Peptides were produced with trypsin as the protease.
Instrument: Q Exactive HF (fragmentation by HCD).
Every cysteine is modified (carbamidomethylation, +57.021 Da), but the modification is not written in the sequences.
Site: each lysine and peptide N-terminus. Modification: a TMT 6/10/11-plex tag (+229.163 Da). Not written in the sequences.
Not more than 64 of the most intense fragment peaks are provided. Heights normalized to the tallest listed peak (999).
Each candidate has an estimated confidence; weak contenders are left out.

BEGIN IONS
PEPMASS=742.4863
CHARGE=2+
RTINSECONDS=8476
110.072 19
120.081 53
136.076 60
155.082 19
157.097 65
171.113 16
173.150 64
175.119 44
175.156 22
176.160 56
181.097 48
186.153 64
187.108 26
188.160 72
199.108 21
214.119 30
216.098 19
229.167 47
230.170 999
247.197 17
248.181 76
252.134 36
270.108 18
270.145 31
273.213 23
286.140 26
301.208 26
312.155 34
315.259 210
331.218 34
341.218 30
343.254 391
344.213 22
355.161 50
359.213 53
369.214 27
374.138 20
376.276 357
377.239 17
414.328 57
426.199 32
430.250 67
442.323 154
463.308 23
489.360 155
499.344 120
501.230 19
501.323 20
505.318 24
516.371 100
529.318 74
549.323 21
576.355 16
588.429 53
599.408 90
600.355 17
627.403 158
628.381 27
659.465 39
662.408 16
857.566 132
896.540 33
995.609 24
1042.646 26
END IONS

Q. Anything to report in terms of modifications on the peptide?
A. No, there is none to report.

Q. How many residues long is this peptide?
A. Length: 10 residues.

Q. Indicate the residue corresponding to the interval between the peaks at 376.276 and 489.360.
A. A residue mass of 113.084, that of leucine or isoleucine (L/I), matches the observed gap of 113.084.

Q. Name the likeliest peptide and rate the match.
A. LVGQPTAVLK, 99%

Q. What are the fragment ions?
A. 230.170 is cleaved tag; 343.254 is b1; 376.276 is y1; 315.259 is a1; 627.403 is b4; 489.360 is y2; 442.323 is b2; 857.566 is y6; 499.344 is b3; 599.408 is a4; 157.097 is int VG; 414.328 is a2; 588.429 is y3; 181.097 is int PT-H2O; 659.465 is y4; 252.134 is int PTA-H2O; 896.540 is b7; 270.145 is int PTA; 369.214 is int PTAV; 1042.646 is y8; 995.609 is b8; 199.108 is int PT; 171.113 is int AV